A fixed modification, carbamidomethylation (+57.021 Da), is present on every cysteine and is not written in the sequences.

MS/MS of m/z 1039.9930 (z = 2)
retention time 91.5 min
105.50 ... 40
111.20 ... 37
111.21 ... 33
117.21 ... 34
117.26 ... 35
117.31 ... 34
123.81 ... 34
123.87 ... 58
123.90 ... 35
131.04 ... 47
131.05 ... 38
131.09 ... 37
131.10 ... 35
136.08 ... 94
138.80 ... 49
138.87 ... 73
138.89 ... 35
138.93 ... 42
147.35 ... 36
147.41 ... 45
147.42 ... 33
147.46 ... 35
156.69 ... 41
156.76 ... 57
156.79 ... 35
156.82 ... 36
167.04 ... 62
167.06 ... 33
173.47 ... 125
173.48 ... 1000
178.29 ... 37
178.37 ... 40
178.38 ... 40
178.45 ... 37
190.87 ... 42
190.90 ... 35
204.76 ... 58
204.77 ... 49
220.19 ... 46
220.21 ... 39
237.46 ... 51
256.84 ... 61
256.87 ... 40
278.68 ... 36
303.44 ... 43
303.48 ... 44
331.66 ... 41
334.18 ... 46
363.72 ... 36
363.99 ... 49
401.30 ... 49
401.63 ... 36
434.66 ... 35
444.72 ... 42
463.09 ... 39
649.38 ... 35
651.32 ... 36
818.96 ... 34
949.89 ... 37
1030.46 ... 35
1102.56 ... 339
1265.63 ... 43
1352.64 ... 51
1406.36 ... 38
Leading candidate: AVYYTESYPDSLAEAMLR [60%]
Ions assigned:
105.50 ... 40 <unknown>
111.20 ... 37 <unknown>
111.21 ... 33 <unknown>
117.21 ... 34 <unknown>
117.26 ... 35 <unknown>
117.31 ... 34 <unknown>
123.81 ... 34 <unknown>
123.87 ... 58 <unknown>
123.90 ... 35 <unknown>
131.04 ... 47 <unknown>
131.05 ... 38 <unknown>
131.09 ... 37 <unknown>
131.10 ... 35 <unknown>
136.08 ... 94 <imm(Y)>
138.80 ... 49 <unknown>
138.87 ... 73 <unknown>
138.89 ... 35 <unknown>
138.93 ... 42 <unknown>
147.35 ... 36 <unknown>
147.41 ... 45 <unknown>
147.42 ... 33 <unknown>
147.46 ... 35 <unknown>
156.69 ... 41 <unknown>
156.76 ... 57 <unknown>
156.79 ... 35 <unknown>
156.82 ... 36 <unknown>
167.04 ... 62 <unknown>
167.06 ... 33 <unknown>
173.47 ... 125 <unknown>
173.48 ... 1000 <unknown>
178.29 ... 37 <unknown>
178.37 ... 40 <unknown>
178.38 ... 40 <unknown>
178.45 ... 37 <unknown>
190.87 ... 42 <unknown>
190.90 ... 35 <unknown>
204.76 ... 58 <unknown>
204.77 ... 49 <unknown>
220.19 ... 46 <unknown>
220.21 ... 39 <unknown>
237.46 ... 51 <unknown>
256.84 ... 61 <unknown>
256.87 ... 40 <unknown>
278.68 ... 36 <unknown>
303.44 ... 43 <unknown>
303.48 ... 44 <unknown>
331.66 ... 41 <unknown>
334.18 ... 46 <b3>
363.72 ... 36 <unknown>
363.99 ... 49 <unknown>
401.30 ... 49 <unknown>
401.63 ... 36 <unknown>
434.66 ... 35 <unknown>
444.72 ... 42 <unknown>
463.09 ... 39 <unknown>
649.38 ... 35 <unknown>
651.32 ... 36 <unknown>
818.96 ... 34 <unknown>
949.89 ... 37 <unknown>
1030.46 ... 35 <unknown>
1102.56 ... 339 <y10>
1265.63 ... 43 <y11>
1352.64 ... 51 <y12>
1406.36 ... 38 <unknown>

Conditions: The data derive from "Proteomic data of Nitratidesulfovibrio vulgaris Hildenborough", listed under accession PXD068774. The sample is from Nitratidesulfovibrio vulgaris str. Hildenborough. Sample details: strain: Hildenborough DSM 644; material: whole cell pellet; treatment: no sulfamethoxazole; dose: 0 µM; medium: hydrogen, acetate, sulfate; time: day 31, late stationary phase; extract: tryptic digest of crude extract. The proteins had been digested by trypsin. The instrument in this experiment was Orbitrap Fusion; ions were fragmented by HCD.